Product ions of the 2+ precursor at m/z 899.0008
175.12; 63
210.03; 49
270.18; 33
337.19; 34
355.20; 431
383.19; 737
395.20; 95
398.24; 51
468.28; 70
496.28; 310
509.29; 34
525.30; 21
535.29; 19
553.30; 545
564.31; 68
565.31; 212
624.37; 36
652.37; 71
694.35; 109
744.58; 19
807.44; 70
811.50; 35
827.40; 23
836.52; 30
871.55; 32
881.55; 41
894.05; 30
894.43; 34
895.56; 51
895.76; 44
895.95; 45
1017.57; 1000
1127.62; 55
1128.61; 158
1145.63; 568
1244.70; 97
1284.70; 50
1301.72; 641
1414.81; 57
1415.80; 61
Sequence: [-17.0265]-QSALLGVQPLLEGLGYR [0.99]
Formula: C82H133N21O24
Precursor error: +2.1 ppm
Intensity explained: 92%
Bond coverage: 10 of 16
Organism: Synechocystis sp.
Order not fixed by the main ion series: Q1-L4, P9-L10, G13-L14, G15-Y16
Peaks accounted for: 175.12 y(1)+ | 270.18 internal LGV | 355.20 a(4)+ | 383.19 b(4)+ | 395.20 y(3)+ | 398.24 internal LGVQ | 468.28 a(5)+ | 496.28 b(5)+ | 509.29 y(9)++ | 525.30 a(6)+ | 535.29 b(6)-H2O+ | 553.30 b(6)+ | 564.31 y(10)-H2O++ | 565.31 y(5)+ | 624.37 a(7)+ | 652.37 b(7)+ | 694.35 y(6)+ | 807.44 y(7)+ | 1017.57 y(9)+ | 1127.62 y(10)-H2O+ | 1128.61 y(10)-NH3+ | 1145.63 y(10)+ | 1244.70 y(11)+ | 1284.70 y(12)-NH3+ | 1301.72 y(12)+ | 1414.81 y(13)+ | 1415.80 y(13)+ iso1

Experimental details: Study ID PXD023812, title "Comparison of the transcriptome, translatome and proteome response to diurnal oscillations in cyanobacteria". The sample analysed here came from Synechocystis sp. PCC 6803 substr. GT-I. Experimental condition: strain: PCC 6803 substrain GT-I; material: cells; medium: BG-11; setting: turbidostat photobioreactor, artificial day-night light regime, 7% CO2. Digestion protease: trypsin. Instrument: Q Exactive HF (fragmentation by HCD).